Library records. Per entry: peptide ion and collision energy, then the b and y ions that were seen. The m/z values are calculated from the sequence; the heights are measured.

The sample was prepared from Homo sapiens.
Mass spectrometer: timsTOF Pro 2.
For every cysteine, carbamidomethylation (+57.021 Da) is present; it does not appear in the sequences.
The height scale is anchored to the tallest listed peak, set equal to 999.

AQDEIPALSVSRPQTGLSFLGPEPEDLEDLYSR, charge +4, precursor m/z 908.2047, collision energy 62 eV
200.10 516 b2
315.13 428 b3
425.21 587 y3
444.17 491 b4
538.30 373 y4
557.26 626 b5
618.79 872 y10++
653.33 690 y5
654.31 309 b6
725.35 309 b7
731.84 999 y12++
760.35 436 y13++
782.37 626 y6
895.45 341 y7
1010.48 270 y8
1024.53 325 b10
1084.57 547 b21++
1139.52 491 y9
1236.57 468 y10
1267.66 198 b12
1365.62 238 y11
1462.67 317 y12
1488.75 682 y27++
1519.69 190 y13
1537.28 674 y28++

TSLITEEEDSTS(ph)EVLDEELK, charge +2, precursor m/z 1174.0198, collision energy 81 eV
260.20 464 y2
302.17 430 b3
389.24 184 y3
415.26 552 b4
516.30 333 b5
518.28 745 y4
633.31 955 y5
645.35 579 b6
746.39 999 y6
774.39 885 b7
845.46 482 y7
903.43 184 b8
974.50 193 y8
1018.46 517 b9
1105.49 587 b10
1141.50 350 y9
1242.55 184 y10
1329.58 535 y11
1444.61 202 y12
1573.65 430 y13
1601.65 280 b14
1702.69 272 y14
1714.73 359 b15
1829.76 263 b16
1831.74 158 y15
1932.78 342 y16

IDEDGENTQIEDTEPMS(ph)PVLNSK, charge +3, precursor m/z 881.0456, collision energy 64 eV
229.12 747 b2
234.14 582 y2
329.20 591 y6++
348.19 565 y3
358.16 834 b3
461.27 791 y4
473.19 747 b4
478.22 382 y8++
526.75 834 y9++
530.21 599 b5
560.34 356 y5
591.27 382 y10++
657.39 999 y6
659.25 443 b6
699.30 348 y12++
773.29 391 b7
824.39 200 y7
874.34 460 b8
955.43 408 y8
1002.40 382 b9
1052.48 469 y9
1115.49 191 b10
1181.53 417 y10
1244.53 217 b11
1282.57 78 y11
1526.64 156 y13
1589.64 295 b14